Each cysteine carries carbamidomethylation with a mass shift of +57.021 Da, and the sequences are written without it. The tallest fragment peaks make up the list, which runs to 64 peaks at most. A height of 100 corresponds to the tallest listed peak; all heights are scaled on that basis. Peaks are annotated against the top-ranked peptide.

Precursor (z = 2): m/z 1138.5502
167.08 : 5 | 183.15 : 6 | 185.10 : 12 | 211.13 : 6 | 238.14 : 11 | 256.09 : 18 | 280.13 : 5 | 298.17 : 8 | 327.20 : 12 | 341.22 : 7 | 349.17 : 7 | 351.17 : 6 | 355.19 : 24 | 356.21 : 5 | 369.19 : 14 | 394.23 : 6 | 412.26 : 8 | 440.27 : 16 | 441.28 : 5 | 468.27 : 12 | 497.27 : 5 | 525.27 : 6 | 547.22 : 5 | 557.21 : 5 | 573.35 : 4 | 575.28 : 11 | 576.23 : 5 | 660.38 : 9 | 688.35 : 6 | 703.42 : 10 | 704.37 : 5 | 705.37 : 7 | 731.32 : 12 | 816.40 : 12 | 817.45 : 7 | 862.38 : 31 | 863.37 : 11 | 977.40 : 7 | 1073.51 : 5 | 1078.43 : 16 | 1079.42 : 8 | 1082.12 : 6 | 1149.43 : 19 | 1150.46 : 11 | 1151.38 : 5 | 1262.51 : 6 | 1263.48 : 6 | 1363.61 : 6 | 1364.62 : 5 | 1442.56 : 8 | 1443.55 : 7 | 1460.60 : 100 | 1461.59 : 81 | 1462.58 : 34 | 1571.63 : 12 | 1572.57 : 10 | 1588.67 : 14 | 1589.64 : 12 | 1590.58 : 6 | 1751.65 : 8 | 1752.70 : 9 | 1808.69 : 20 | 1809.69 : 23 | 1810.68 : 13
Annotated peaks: y1-H2O = 167.08; a2 = 183.15; y1 = 185.10; b2 = 211.13; b3-H2O = 280.13; b3 = 298.17; a4 = 341.22; b4-H2O = 351.17; b4 = 369.19; a5 = 440.27; b5 = 468.27; a6 = 497.27; b6 = 525.27; y4 = 573.35; y10 2+ = 575.28; a7 = 660.38; b7 = 688.35; y6 = 731.32; b8 = 816.40; b8 iso1 = 817.45; y7 = 862.38; y7 iso1 = 863.37; y8 = 977.40; y9 = 1078.43; y9 iso1 = 1079.42; y20 2+ = 1082.12; y10 = 1149.43; y10 iso1 = 1150.46; y11 = 1262.51; y11 iso1 = 1263.48; y12 = 1363.61; y12 iso1 = 1364.62; y13-H2O = 1442.56; y13 = 1460.60; y13 iso1 = 1461.59; y14-NH3 = 1571.63; y14-NH3 iso1 = 1572.57; y14 = 1588.67; y14 iso1 = 1589.64; y15 = 1751.65; y15 iso1 = 1752.70; y16 = 1808.69; y16 iso1 = 1809.69
ID: IPSAVGYQPTLATDMGTMQER(+10)
How sure: firm
Formula: C90[13C]6H156N22[15N]4O33S2 | Mass error: +0.3 ppm | Source protein: ATP synthase F(1) complex subunit beta, mitochondrial (ATP5F1B, P06576) | Organism: Homo sapiens | Order not fixed by the main ion series: G16-T17, M18-E20

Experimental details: Sample organism: Homo sapiens. Acquisition instrument: Orbitrap Fusion. The fragment scans are low resolution (about ±0.5 m/z).